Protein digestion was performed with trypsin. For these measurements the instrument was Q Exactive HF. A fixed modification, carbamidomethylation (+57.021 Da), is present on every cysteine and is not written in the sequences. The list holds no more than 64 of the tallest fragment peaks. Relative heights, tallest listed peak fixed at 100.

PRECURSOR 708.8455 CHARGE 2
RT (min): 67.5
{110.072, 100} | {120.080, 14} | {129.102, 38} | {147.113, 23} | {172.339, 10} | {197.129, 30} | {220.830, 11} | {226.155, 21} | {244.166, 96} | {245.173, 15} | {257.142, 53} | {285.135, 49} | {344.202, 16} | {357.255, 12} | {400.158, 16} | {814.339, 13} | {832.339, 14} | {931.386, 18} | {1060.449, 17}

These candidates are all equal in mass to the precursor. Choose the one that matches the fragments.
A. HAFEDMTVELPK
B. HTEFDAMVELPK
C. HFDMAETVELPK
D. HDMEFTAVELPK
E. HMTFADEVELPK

Option C.

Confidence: confident, 99%
Peak annotations: [(110.072, "imm(H)"), (120.080, "imm(F)"), (129.102, "y1-H2O"), (147.113, "y1"), (226.155, "y2-H2O"), (244.166, "y2"), (257.142, "a2"), (285.135, "b2"), (357.255, "y3"), (400.158, "b3"), (832.339, "b7"), (931.386, "b8"), (1060.449, "b9")]